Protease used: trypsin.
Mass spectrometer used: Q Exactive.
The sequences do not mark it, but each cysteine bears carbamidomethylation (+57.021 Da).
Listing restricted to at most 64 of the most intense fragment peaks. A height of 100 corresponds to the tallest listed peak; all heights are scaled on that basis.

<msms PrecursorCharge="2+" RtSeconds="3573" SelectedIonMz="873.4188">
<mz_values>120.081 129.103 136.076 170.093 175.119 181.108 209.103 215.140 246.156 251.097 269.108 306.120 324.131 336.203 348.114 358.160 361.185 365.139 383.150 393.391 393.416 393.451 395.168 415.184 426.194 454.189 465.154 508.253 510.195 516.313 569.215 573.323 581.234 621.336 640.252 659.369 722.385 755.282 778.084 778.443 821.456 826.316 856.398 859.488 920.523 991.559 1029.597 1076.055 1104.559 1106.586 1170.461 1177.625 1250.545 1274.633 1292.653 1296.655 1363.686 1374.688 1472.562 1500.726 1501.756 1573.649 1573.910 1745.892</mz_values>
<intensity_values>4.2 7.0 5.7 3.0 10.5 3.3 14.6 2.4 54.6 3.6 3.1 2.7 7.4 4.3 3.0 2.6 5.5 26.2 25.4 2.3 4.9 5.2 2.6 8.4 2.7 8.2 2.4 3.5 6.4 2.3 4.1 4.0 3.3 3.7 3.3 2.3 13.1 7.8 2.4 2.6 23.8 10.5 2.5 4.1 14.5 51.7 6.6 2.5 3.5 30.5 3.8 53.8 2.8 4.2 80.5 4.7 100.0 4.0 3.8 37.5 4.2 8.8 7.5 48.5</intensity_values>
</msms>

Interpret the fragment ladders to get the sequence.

The precursor's neutral mass is 1744.823 Da, given m/z 873.4188 and charge 2+.

y ladder from the C-terminus, baseline water + proton = 19.018:
y1 175.119: +156.101 = R
y2 246.156: +71.037 = A
y3 361.185: +115.029 = D
y4 508.253: +147.068 = F
y5 621.336: +113.083 = L/I
y6 722.385: +101.049 = T
y7 821.456: +99.071 = V
y8 920.523: +99.067 = V
y9 991.559: +71.036 = A
y10 1106.586: +115.027 = D
y11 1177.625: +71.039 = A
y12 1292.653: +115.028 = D
y13 1363.686: +71.033 = A
Interval from the last y ion to the full peptide (MH+): 382.14 = an open gap

The b ladder begins at 1.007 (a proton) and is read from the N-terminus:
b 383.150: +382.143 = an open gap
b 454.189: +71.039 = A
b 569.215: +115.026 = D
b 640.252: +71.037 = A
b 755.282: +115.030 = D
b 826.316: +71.034 = A

These steps get as far as [382.143]ADADAVVTLFDAR, leaving the gaps open. L stands for leucine or isoleucine, which have the same mass.

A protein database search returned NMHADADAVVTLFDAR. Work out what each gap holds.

The gap of 382.143 is NMH, calculated 382.142.
Whole peptide: calculated 1744.820 Da, measured 1744.823.

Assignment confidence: 99%
Peak assignments: imm F at 120.081; y(1) at 175.119; HA-28 internal at 181.108; HA internal at 209.103; TL internal at 215.140; y(2) at 246.156; MH internal at 269.108; HAD internal at 324.131; y(3) at 361.185; b(3)-18 at 365.139; b(3) at 383.150; HADA internal at 395.168; a(4) at 426.194; b(4) at 454.189; y(4) at 508.253; b(5) at 569.215; y(5) at 621.336; b(6) at 640.252; y(6) at 722.385; b(7) at 755.282; y(7) at 821.456; b(8) at 826.316; y(8) at 920.523; y(9) at 991.559; y(10) at 1106.586; y(11) at 1177.625; y(12)-18 at 1274.633; y(12) at 1292.653; y(13) at 1363.686